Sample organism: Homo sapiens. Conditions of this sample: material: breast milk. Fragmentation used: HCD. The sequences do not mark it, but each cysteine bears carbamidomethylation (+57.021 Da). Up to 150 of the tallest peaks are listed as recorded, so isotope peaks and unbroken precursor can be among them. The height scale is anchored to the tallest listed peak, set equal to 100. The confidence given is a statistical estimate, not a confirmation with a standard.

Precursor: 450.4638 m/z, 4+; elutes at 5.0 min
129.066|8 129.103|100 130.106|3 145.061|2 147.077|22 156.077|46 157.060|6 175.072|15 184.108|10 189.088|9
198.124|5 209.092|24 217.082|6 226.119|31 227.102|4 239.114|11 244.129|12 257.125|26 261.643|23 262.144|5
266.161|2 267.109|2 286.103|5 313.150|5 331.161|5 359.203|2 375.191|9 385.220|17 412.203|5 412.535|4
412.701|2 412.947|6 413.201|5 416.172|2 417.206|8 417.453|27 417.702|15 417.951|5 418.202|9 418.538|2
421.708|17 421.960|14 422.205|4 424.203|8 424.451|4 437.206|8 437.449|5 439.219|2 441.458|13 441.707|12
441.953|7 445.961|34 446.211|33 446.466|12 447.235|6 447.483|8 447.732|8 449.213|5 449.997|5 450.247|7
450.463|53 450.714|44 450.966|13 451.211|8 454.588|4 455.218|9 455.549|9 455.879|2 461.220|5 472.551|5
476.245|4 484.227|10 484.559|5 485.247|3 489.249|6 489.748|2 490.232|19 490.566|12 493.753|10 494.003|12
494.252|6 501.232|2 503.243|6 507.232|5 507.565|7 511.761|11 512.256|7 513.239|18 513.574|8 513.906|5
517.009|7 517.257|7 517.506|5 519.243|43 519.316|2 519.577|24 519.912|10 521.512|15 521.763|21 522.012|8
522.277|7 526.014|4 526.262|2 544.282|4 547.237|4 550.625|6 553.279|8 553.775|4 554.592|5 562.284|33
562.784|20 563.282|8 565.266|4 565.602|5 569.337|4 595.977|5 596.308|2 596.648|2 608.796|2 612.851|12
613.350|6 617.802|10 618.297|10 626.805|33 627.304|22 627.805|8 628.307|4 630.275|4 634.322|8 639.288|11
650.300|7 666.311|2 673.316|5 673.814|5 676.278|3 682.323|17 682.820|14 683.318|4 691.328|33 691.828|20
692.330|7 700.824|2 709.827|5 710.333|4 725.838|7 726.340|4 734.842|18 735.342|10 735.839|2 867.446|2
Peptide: DKSSQ(deam)ETQRSEHKTH (99%)
Molecular formula: C71H115N25O30
Precursor mass error: +1.1 ppm
Share of listed intensity explained: 59%
Bond coverage: 12 of 14
Source protein: Perilipin-2 (PLIN2, Q99541)
Measured neutral mass: 1797.826 Da
Peak annotations: 129.066 (y2++), 147.077 (internal SS-CO), 156.077 (y1), 157.060 (internal SS-H2O), 175.072 (internal SS), 184.108 (y3-H2O++), 189.088 (internal SQ(deam)-CO), 217.082 (internal SQ(deam)), 226.119 (b2-H2O), 227.102 (b2-NH3), 239.114 (y2-H2O), 244.129 (b2), 257.125 (y2), 261.643 (y4++), 262.144 (y4++ M+1), 266.161 (internal HK), 267.109 (internal EH), 313.150 (b3-H2O), 331.161 (b3), 375.191 (y9+++), 385.220 (y3), 421.708 (y14++++), 421.960 (y14++++ M+1), 439.219 (y7-NH3++), 445.961 (parent-H2O++++), 446.211 (parent-NH3++++), 446.466 (parent-NH3++++ M+1), 447.732 (y7++), 450.463 (parent++++), 450.714 (parent++++ M+1), 450.966 (parent++++ M+2), 461.220 (y11+++), 490.232 (y12+++), 490.566 (y12+++ M+1), 503.243 (y8-NH3++), 511.761 (y8++), 519.243 (y13+++), 519.577 (y13+++ M+1), 519.912 (y13+++ M+2), 522.277 (y4), 547.237 (b5), 553.279 (y9-H2O++), 562.284 (y9++), 562.784 (y9++ M+1), 563.282 (y9++ M+2), 617.802 (y10-H2O++), 626.805 (y10++), 627.304 (y10++ M+1), 627.805 (y10++ M+2), 628.307 (y10++ M+3), 630.275 (b11-H2O++), 639.288 (b11++), 676.278 (b6), 682.323 (y11-H2O++), 682.820 (y11-H2O++ M+1), 683.318 (y11-H2O++ M+2), 691.328 (y11++), 691.828 (y11++ M+1), 692.330 (y11++ M+2), 725.838 (y12-H2O++), 726.340 (y12-H2O++ M+1), 734.842 (y12++), 735.342 (y12++ M+1), 735.839 (y12++ M+2)